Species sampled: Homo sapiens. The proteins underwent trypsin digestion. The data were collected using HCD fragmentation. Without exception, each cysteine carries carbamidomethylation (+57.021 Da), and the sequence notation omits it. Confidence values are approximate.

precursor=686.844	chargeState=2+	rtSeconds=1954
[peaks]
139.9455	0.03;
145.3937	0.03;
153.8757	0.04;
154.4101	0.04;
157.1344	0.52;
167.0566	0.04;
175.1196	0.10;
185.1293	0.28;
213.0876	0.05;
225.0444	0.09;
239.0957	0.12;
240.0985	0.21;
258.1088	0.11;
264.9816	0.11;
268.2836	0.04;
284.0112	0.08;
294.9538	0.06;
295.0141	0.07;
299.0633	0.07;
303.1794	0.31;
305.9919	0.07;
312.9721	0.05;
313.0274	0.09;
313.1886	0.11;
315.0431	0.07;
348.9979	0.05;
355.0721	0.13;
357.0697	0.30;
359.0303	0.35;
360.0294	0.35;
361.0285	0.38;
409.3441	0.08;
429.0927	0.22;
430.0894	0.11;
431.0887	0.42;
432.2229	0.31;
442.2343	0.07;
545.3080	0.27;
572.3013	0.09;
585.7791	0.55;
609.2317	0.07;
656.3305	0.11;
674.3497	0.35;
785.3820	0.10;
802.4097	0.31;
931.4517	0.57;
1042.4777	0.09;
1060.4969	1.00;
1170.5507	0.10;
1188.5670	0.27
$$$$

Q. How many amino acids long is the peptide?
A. Number of residues: 11.

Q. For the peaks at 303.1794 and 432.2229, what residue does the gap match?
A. The two peaks differ by 129.0435; this matches glutamate (E), residue mass 129.0426.

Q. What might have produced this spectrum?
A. ALQQ(deam)EQEIEQR
Conf.: near certain, 99%

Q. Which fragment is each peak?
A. 1060.4969 is y8 | 931.4517 is y7 | 585.7791 is y9-H2O^2+ | 157.1344 is a2 | 674.3497 is y5 | 432.2229 is y3 | 303.1794 is y2 | 802.4097 is y6 | 185.1293 is b2 | 545.3080 is y4 | 313.1886 is b3 | 258.1088 is int. QQ(deam) | 175.1196 is y1 | 785.3820 is y6-NH3 | 1170.5507 is y9-H2O | 1042.4777 is y8-H2O | 442.2343 is b4

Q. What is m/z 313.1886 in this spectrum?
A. The m/z 313.1886 peak is b3, meaning the first 3 residues (ALQ), charge 1+.

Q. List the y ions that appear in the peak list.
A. y1, y2, y3, y4, y5, y6, y7 and y8.

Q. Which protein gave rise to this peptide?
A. Transcriptional repressor p66-alpha (GATAD2A, Q86YP4), residues 465 to 475; it is shared, with other genes numbering 1.

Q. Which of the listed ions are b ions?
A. b2, b3 and b4.